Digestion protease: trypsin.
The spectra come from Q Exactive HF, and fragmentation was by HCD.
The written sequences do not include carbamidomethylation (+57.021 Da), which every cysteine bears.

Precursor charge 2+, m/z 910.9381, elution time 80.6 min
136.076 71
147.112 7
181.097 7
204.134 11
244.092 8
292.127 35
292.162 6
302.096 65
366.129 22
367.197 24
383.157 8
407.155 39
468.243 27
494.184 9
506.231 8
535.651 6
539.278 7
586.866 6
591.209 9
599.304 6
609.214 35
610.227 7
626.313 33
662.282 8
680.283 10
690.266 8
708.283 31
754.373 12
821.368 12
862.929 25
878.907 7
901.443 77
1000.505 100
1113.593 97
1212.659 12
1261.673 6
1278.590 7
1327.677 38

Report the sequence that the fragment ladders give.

The neutral mass of the precursor (m/z 910.9381, 2+) is 1819.862 Da.

y series from the C-terminal end, starting value H2O + H+ (19.018):
y1 147.112: +128.094 = K
y2 204.134: +57.022 = G
y3 367.197: +163.063 = Y
y4 468.243: +101.046 = T
y5 539.278: +71.035 = A
y6 626.313: +87.035 = S
y7 754.373: +128.060 = Q
y8 901.443: +147.070 = F
y9 1000.505: +99.062 = V
y10 1113.593: +113.088 = L/I
y11 1212.659: +99.066 = V
y12 1327.677: +115.018 = D
Delta (MH+ - last y): 493.19 = residues left unassigned

In the b series, reading runs from the N-terminus and begins at a proton (1.007):
b ion 366.129: +365.122 = residues left unassigned
b ion 494.184: +128.055 = Q
b ion 609.214: +115.030 = D
b ion 708.283: +99.069 = V
b ion 821.368: +113.085 = L/I

Sequence with mass gaps: (365.122 Da)QDVLVFQSATYGK. L stands for leucine or isoleucine, which have the same mass.

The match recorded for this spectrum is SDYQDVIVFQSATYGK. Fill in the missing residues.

365.122 Da is SDY, whose residues add up to 365.122.
Calculated mass 1819.863 Da; observed 1819.862 Da.

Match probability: 0.99
Ions assigned:
- 136.076: imm Y
- 147.112: y1
- 204.134: y2
- 244.092: int QD
- 292.127: int YQ
- 366.129: b3
- 367.197: y3
- 407.155: int DYQ
- 468.243: y4
- 494.184: b4
- 539.278: y5
- 591.209: b5-18
- 609.214: b5
- 626.313: y6
- 680.283: a6
- 690.266: b6-18
- 708.283: b6
- 754.373: y7
- 821.368: b7
- 901.443: y8
- 1000.505: y9
- 1113.593: y10
- 1212.659: y11
- 1327.677: y12